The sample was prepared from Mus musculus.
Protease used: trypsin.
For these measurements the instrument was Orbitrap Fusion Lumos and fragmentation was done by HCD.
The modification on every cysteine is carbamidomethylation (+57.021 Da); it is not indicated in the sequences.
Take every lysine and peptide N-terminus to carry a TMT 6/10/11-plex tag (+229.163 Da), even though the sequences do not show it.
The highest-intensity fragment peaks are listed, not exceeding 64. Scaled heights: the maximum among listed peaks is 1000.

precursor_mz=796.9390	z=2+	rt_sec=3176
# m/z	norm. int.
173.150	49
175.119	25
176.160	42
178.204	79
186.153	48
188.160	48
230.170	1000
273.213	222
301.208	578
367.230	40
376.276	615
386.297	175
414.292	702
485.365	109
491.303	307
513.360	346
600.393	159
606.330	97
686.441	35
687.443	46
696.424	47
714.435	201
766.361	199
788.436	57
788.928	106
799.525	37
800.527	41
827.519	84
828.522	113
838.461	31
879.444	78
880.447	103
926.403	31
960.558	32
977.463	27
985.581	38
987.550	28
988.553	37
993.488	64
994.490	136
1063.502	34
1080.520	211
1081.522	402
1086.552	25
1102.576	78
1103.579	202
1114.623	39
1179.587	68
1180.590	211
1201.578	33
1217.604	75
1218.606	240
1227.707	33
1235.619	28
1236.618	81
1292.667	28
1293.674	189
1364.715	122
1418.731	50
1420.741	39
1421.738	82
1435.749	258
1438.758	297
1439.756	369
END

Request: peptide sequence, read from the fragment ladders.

The precursor ion at m/z 796.9390 carries charge 2+, so its neutral mass is 1591.863 Da.

y ions, from the C-terminus, starting at water plus a proton (19.018):
y1 376.276: +357.258 = K(+229.16)
y2 491.303: +115.027 = D
y3 606.330: +115.027 = D
y4 766.361: +160.031 = C(+57.02)
y5 879.444: +113.083 = L/I
y6 993.488: +114.044 = N
y7 1080.520: +87.032 = S
y8 1179.587: +99.067 = V
y9 1292.667: +113.080 = L/I
Last y ion to MH+: 300.20 = A with the terminal +229.16

b series, N-terminal end first, starting from the mass of a proton (1.007):
b1 301.208: +300.201 = A with the terminal +229.16
b2 414.292: +113.084 = L/I
b3 513.360: +99.068 = V
b4 600.393: +87.033 = S
b5 714.435: +114.042 = N
b6 827.519: +113.084 = L/I
b7 987.550: +160.031 = C(+57.02)
b8 1102.576: +115.026 = D
b9 1217.604: +115.028 = D
Interval from the last b ion to the full peptide (MH+ less H2O): 357.26 = K(+229.16)

ALVSNLCDDK, calculated mass 1591.865 Da, is the peptide that was matched. The steps do not tell L from I, so the letters chosen there are not shown by the ladders.

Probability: 0.99
Annotated peaks:
intact tag: 230.170
b2: 414.292
y1: 376.276
b1: 301.208
b3: 513.360
y2: 491.303
a1: 273.213
y7: 1080.520
b5: 714.435
y4: 766.361
a2: 386.297
b4: 600.393
a3: 485.365
y3: 606.330
b6: 827.519
b8: 1102.576
y5: 879.444
b9: 1217.604
y8: 1179.587
y6: 993.488
b5-H2O: 696.424
a6: 799.525
a5: 686.441
y7-NH3: 1063.502
y9: 1292.667
b7: 987.550